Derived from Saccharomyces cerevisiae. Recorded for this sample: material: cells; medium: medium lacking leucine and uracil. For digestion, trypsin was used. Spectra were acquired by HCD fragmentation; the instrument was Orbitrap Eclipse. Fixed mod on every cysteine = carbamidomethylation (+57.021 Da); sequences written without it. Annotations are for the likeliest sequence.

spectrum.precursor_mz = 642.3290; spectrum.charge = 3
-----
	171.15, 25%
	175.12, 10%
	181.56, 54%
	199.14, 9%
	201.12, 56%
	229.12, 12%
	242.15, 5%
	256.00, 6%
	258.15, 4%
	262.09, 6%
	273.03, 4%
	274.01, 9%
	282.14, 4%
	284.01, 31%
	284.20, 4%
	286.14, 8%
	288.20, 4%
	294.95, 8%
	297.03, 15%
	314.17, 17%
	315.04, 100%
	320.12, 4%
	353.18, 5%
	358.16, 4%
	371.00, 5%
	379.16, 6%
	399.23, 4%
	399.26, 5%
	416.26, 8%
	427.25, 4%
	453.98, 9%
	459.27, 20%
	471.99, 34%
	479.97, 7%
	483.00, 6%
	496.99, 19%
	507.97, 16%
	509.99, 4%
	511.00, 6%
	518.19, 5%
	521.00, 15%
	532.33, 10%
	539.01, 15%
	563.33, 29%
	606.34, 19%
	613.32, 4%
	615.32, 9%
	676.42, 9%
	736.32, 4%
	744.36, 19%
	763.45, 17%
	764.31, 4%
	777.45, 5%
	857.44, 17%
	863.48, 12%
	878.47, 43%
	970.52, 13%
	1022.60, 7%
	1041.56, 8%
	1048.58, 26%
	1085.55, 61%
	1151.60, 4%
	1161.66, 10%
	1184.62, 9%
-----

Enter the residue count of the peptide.
Residues: 16.

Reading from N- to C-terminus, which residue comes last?
Residue: arginine (R).

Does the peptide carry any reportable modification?
Yes, it is modified: acetylation on K9.

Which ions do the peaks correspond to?
y(1) 175.12
y(2) 288.20
y(3) 416.26
y(4) 563.33
y(5) 676.42
y(6) 763.45
y(7) 878.47
y(8) 1048.58
y(9) 1161.66
b(2) 229.12
b(3) 358.16
b(7) 764.31
a(2) 201.12
a(7) 736.32
int DGF 320.12
int IK(ac)D 399.23

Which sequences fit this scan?
DIESDGFIK(ac)DSLFQIR
Conf.: 99%

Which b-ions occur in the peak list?
b2, b3 and b7.

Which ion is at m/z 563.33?
The m/z 563.33 peak is y(4), meaning the last 4 residues (FQIR), charge 1+.

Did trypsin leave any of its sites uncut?
No.

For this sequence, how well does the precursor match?
The error is +3.8 ppm, given a calculated m/z of 642.3265.